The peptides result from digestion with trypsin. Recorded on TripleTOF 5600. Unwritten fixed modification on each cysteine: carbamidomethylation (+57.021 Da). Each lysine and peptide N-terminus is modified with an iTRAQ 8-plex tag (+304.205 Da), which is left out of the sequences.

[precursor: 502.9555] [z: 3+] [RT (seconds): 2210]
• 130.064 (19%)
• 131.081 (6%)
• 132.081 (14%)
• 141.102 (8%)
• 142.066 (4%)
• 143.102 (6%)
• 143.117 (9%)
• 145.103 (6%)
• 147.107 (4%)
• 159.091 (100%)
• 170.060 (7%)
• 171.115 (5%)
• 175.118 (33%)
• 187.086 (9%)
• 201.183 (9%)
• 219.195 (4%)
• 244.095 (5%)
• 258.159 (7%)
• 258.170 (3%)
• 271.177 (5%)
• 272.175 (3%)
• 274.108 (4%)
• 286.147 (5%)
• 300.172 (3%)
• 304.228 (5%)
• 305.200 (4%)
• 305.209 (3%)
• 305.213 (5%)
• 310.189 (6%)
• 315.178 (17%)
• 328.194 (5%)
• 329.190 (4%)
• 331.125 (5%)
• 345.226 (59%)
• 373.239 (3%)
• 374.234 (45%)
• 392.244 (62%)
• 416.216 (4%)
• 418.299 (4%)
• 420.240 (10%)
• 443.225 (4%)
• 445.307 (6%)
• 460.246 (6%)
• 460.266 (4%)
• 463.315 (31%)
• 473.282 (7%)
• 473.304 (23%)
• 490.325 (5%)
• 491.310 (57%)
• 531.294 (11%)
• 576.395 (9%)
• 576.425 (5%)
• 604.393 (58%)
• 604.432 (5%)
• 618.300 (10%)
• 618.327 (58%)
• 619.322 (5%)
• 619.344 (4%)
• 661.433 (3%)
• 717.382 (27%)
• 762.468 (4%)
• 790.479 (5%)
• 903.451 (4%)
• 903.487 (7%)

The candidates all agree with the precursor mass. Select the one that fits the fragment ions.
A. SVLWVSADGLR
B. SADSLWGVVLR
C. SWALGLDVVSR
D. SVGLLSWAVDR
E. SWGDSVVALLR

It's A: SVLWVSADGLR. Series b and y, matched ions: 11 for A, 2 for B, 2 for C, 4 for D and 2 for E.

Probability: 99%
Peak identities: imm. W (159.091) | y1 (175.118) | y2-NH3 (271.177) | intact tag (305.213) | y3-NH3 (328.194) | SADG internal (331.125) | y3 (345.226) | b1 (392.244) | y4-NH3 (443.225) | y4 (460.246) | a2 (463.315) | b2-H2O (473.304) | b2 (491.310) | y5 (531.294) | a3 (576.395) | b3 (604.393) | y6 (618.327) | y7 (717.382) | b4 (790.479) | y8 (903.451)